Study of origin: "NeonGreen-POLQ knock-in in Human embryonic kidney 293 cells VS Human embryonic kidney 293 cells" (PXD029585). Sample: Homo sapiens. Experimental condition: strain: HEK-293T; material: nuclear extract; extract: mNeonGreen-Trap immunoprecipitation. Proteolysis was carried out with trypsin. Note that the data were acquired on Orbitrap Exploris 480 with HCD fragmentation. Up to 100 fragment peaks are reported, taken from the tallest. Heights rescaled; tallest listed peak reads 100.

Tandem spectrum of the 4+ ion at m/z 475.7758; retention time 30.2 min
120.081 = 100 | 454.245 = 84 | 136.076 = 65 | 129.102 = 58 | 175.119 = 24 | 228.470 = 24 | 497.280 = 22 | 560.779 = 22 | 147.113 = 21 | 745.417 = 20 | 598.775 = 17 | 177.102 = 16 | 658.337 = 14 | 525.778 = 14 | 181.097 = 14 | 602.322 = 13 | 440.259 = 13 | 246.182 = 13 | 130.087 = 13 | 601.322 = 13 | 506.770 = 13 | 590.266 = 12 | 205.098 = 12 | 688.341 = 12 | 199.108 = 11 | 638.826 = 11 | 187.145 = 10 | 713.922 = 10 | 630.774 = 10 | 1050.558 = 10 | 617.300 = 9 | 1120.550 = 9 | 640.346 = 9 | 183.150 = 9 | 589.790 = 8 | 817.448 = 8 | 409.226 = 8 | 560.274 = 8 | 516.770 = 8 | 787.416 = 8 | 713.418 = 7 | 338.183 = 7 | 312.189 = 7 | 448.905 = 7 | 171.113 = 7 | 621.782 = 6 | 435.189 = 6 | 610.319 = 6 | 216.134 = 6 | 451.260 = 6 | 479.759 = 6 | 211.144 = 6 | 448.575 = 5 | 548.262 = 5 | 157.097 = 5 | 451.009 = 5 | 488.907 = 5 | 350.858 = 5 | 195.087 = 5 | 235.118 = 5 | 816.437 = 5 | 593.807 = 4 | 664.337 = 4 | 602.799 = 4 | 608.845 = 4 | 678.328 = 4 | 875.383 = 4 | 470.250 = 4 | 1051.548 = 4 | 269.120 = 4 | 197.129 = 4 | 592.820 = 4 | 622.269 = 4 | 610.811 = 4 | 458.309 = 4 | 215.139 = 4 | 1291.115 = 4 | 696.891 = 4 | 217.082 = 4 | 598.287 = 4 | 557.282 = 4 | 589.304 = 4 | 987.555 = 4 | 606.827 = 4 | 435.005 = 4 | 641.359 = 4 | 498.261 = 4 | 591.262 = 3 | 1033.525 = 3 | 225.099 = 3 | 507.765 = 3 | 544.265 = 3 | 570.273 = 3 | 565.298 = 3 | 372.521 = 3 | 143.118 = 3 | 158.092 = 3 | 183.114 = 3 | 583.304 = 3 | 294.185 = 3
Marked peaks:
m/z 175.12: y1+ +R
m/z 440.26: y4+ +PAP
m/z 816.44: y7+ +TM[+15.9949]K
m/z 1050.56: y9+ +PH
m/z 525.78: y9++
m/z 350.86: y9+++
m/z 640.35: y11++ +TK
m/z 696.89: y12++ +I
m/z 745.42: y13++ +P
m/z 497.28: y13+++
m/z 451.01: y16++++ +PTI
m/z 197.13: b2+ +VP
m/z 158.09: y1-NH3+
m/z 1033.53: y9-NH3+
m/z 516.77: y9-H2O++
m/z 713.42: y13-CH4SO++
m/z 451.26: y16++++ isotope
m/z 713.92: y13-CH4SO++ isotope
ID: VPTIPITKPHTM[+15.9949]KPAPR
Confidence: fairly confident
Modified residues: oxidation on M12; Mass error: -1.2 ppm; Matched intensity: 16%; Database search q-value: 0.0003; From protein: Lysine-specific demethylase 2A (KDM2A, Q9Y2K7); Location: 532-548; Taxon: Homo sapiens; Neutral mass: 1899.074 Da